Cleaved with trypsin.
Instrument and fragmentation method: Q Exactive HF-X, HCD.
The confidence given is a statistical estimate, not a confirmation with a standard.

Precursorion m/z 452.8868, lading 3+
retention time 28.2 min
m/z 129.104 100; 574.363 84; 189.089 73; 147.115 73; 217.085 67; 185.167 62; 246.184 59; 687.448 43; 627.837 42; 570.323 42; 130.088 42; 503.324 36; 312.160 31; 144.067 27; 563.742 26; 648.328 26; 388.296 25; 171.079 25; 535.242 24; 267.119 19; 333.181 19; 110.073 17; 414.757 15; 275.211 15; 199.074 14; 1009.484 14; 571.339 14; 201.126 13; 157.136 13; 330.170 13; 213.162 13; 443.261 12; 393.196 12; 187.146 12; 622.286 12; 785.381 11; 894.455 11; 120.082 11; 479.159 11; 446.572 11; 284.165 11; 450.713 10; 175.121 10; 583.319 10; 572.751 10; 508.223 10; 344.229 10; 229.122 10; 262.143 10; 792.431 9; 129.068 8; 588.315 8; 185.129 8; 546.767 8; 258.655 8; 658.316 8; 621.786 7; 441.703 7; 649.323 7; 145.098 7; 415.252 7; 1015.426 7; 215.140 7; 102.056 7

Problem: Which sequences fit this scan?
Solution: IVEDN(deam)HLSDADK
Certainty: 99%
Not ruled out: -

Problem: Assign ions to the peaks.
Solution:
| m/z | ion |
|---|---|
| 102.056 | imm. E |
| 110.073 | imm. H |
| 129.104 | y1-H2O |
| 130.088 | y1-NH3 |
| 147.115 | y1 |
| 185.167 | a2 |
| 213.162 | b2 |
| 262.143 | y2 |
| 333.181 | y3 |
| 393.196 | y7²⁺ |
| 441.703 | y8-H2O²⁺ |
| 450.713 | y8²⁺ |
| 508.223 | y9²⁺ |
| 535.242 | y5 |
| 563.742 | y10-H2O²⁺ |
| 572.751 | y10²⁺ |
| 622.286 | y11²⁺ |
| 648.328 | y6 |
| 785.381 | y7 |